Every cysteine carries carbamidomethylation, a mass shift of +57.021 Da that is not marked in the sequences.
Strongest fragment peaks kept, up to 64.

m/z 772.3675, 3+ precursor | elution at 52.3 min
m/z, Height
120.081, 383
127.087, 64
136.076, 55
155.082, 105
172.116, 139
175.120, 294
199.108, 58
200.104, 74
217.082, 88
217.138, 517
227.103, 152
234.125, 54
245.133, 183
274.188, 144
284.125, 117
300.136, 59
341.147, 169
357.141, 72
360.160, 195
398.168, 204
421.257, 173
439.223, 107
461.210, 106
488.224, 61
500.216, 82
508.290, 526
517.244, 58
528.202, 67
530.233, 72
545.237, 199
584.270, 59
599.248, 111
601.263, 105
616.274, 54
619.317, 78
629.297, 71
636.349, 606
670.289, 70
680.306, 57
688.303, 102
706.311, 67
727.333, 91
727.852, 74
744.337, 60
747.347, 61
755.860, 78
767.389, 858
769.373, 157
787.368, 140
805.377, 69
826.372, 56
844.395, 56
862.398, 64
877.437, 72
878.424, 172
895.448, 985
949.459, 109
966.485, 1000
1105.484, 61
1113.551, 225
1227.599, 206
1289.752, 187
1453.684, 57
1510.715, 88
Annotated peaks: y1 +R 175.120 | y2 +V 274.188 | y3 +F 421.257 | y4 +S 508.290 | y5 +Q 636.349 | y6 +M 767.389 | y7 +Q 895.448 | y8 +A 966.485 | y9 +F 1113.551 | y10 +N 1227.599 | y12 +PE 1453.684 | y13 +G 1510.715 | y13^2 755.860 | b2 +ML 245.133 | b3 +D 360.160 | b4 +T 461.210 | b7 +SAS 706.311 | b8 +V 805.377 | b9 +G 862.398 | y5-NH3 619.317 | y7-H2O 877.437 | y7-NH3 878.424 | y7-H2O^2 439.223 | y8-NH3 949.459 | y13-NH3^2 747.347 | b5-H2O 530.233 | b6-H2O 601.263 | b7-H2O 688.303 | b8-H2O 787.368 | b9-H2O 844.395 | a2 217.138 | internal GP-CO 127.087 | internal GP 155.082 | internal PE-CO 199.108 | internal AQ 200.104 | internal DT 217.082 | internal PE 227.103 | internal GPE 284.125 | internal PEN 341.147 | internal GPEN 398.168 | immonium F 120.081
Proposed peptide: MLDTSASVGPENFAQMQSFVR - 99%
Chemical formula: C99H155N27O33S2
Calculated monoisotopic mass: 2314.0722 Da
Error: +3.7 ppm
Backbone bonds with an ion: 16 of 20
From protein: von Willebrand factor A domain-containing protein 2 (VWA2, Q5GFL6)
Taxon: Homo sapiens
Order taken from the database: M1-L2, S5-S7, P10-E11

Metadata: This one is from Homo sapiens. Dissociation method: HCD.